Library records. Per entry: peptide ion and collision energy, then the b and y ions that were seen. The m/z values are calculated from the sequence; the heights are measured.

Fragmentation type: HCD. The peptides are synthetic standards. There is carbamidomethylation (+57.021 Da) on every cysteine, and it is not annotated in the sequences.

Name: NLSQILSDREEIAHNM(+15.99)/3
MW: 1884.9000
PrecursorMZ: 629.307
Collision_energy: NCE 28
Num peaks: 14
166.053 219 y1
228.134 259 b2
280.096 66 y2
315.166 44 b3
417.155 30 y3
443.225 15 b4
488.192 58 y4
556.309 28 b5
609.264 117 y10^2
665.806 210 y11^2
722.348 184 y12^2
786.378 181 y13^2
829.894 999 y14^2
886.436 26 y15^2

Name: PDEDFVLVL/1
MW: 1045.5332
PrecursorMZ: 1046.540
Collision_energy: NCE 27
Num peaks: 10
213.087 29 b2
231.170 8 y2
342.130 216 b3
443.323 4 y4
457.157 385 b4
590.391 6 y5
604.225 499 b5
703.293 866 b6
816.377 999 b7
915.446 493 b8

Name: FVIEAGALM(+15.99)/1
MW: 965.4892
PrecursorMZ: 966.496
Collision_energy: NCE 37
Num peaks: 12
166.053 999 y1
247.144 995 b2
279.137 866 y2
350.174 76 y3
360.228 211 b3
407.196 68 y4
478.233 47 y5
489.271 110 b4
560.308 21 b5
607.276 10 y6
617.329 52 b6
688.366 26 b7

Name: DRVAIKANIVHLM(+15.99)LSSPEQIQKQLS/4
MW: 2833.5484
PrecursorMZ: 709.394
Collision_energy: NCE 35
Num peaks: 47
106.050 483 y1
110.071 370 imm. H
219.134 321 y2
272.135 53 b2
302.177 20 y5^2
347.193 82 y3
358.719 43 y6^2
371.204 64 b3
377.732 104 b7^2
406.575 122 b11^3
434.754 57 b8^2
442.241 90 b4
444.270 227 b12^3
475.287 339 y4
491.296 47 b9^2
493.282 999 b13^3
530.976 262 b14^3
535.796 182 y9^2
540.830 65 b10^2
555.325 274 b5
559.987 167 b15^3
579.312 40 y10^2
588.998 135 b16^3
603.346 242 y5
609.359 841 b11^2
621.349 39 b17^3
664.363 204 b18^3
665.901 547 b12^2
683.420 109 b6
707.049 85 b19^3
716.430 163 y6
739.419 512 b13^2
787.430 49 b21^3
795.961 281 b14^2
839.477 237 b15^2
844.489 70 y7
868.500 74 b8
872.815 75 b23^3
882.993 389 b16^2
981.584 45 b9
996.041 291 b18^2
1060.070 226 b19^2
1070.584 92 y9
1080.652 129 b10
1116.612 84 b20^2
1180.641 46 b21^2
1217.711 50 b11

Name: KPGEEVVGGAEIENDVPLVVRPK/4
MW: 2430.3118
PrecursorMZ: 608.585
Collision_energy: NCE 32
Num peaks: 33
147.113 63 y1
226.155 40 b2
244.166 164 y2
320.669 19 b6^2
400.267 77 y3
404.774 374 y7^2
427.224 18 b9^2
454.308 19 y8^2
499.335 114 y4
527.264 60 b11^2
541.262 142 b5
568.843 47 y10^2
598.404 191 y5
633.364 196 y11^2
640.330 575 b6
648.328 20 b13^2
689.906 170 y12^2
739.398 211 b7
754.428 110 y13^2
762.862 28 b15^2
789.946 33 y14^2
796.420 103 b8
808.540 999 y7
818.457 63 y15^2
846.968 183 y16^2
853.441 153 b9
907.609 76 y8
924.479 136 b10
1022.636 42 y9
1053.521 185 b11
1136.679 54 y10
1166.605 23 b12
1265.721 60 y11

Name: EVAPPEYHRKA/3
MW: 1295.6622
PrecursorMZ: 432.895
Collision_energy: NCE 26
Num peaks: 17
218.150 5 y2
229.118 29 b2
256.159 2 y4^2
300.155 2 b3
337.690 20 y5^2
374.251 7 y3
397.208 2 b4
402.212 15 y6^2
450.738 504 y7^2
499.264 999 y8^2
511.310 18 y4
534.783 318 y9^2
584.317 4 y10^2
674.373 41 y5
803.416 24 y6
900.469 170 y7
997.521 3 y8

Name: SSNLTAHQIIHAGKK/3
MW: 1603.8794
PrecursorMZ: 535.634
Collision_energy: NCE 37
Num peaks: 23
147.113 264 y1
175.071 472 b2
270.666 70 y5^2
275.208 140 y2
289.114 258 b3
332.229 417 y3
402.198 44 b4
403.266 582 y4
503.246 29 b5
516.309 999 y9^2
540.325 700 y5
551.828 252 y10^2
602.352 614 y11^2
653.409 525 y6
658.893 373 y12^2
715.915 280 y13^2
759.431 173 y14^2
766.493 590 y7
839.401 118 b8
894.552 638 y8
1031.611 316 y9
1102.648 165 y10
1203.696 118 y11

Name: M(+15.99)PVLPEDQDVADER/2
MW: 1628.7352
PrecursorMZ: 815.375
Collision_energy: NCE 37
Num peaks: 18
175.119 191 y1
245.095 559 b2
304.162 999 y2
344.164 839 b3
419.188 46 y3
457.248 137 b4
490.226 64 y4
587.255 98 y10^2
589.294 362 y5
643.797 16 y11^2
704.321 63 y6
832.380 244 y7
947.406 138 y8
1076.449 80 y9
1173.502 950 y10
1286.586 202 y11
1385.654 49 y12
1482.707 21 y13

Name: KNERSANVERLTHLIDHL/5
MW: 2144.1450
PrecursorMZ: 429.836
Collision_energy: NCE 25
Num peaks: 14
132.102 237 y1
269.161 111 y2
305.682 290 y5^2
373.221 35 y9^3
384.188 201 y3
400.704 37 b7^2
466.920 86 b12^3
497.272 999 y4
512.606 664 b13^3
550.301 112 b14^3
610.356 170 y5
626.338 529 b16^3
699.876 114 b12^2
768.406 48 b13^2

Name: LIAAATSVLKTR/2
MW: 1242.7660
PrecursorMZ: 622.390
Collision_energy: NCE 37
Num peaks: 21
175.119 91 y1
227.175 491 b2
276.167 60 y2
298.213 255 b3
352.227 33 y6^2
369.250 40 b4
402.751 58 y7^2
404.262 88 y3
438.269 62 y8^2
440.287 6 b5
473.788 74 y9^2
509.306 99 y10^2
517.346 141 y4
565.848 29 y11^2
616.414 94 y5
703.446 249 y6
804.494 416 y7
875.531 426 y8
946.568 363 y9
1017.605 999 y10
1130.689 30 y11

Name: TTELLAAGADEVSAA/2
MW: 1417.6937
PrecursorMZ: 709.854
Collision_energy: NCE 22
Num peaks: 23
161.092 611 y2
203.103 133 b2
248.124 600 y3
332.145 212 b3
347.193 106 y4
445.229 516 b4
476.235 51 y5
558.313 683 b5
591.262 106 y6
629.350 715 b6
662.299 44 y7
700.388 999 b7
719.321 473 y8
757.409 141 b8
790.358 507 y9
828.446 279 b9
861.395 448 y10
943.473 96 b10
974.479 124 y11
1072.516 511 b11
1171.584 332 b12
1216.606 39 y13
1258.616 150 b13

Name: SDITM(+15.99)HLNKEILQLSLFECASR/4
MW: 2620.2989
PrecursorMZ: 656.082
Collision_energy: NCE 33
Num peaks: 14
175.119 247 y1
203.066 154 b2
262.151 117 y2
333.188 186 y3
493.219 711 y4
593.282 212 b10^2
622.261 731 y5
649.824 147 b11^2
706.366 188 b12^2
769.330 999 y6
870.453 84 b15^2
882.414 385 y7
928.419 118 b8
969.446 241 y8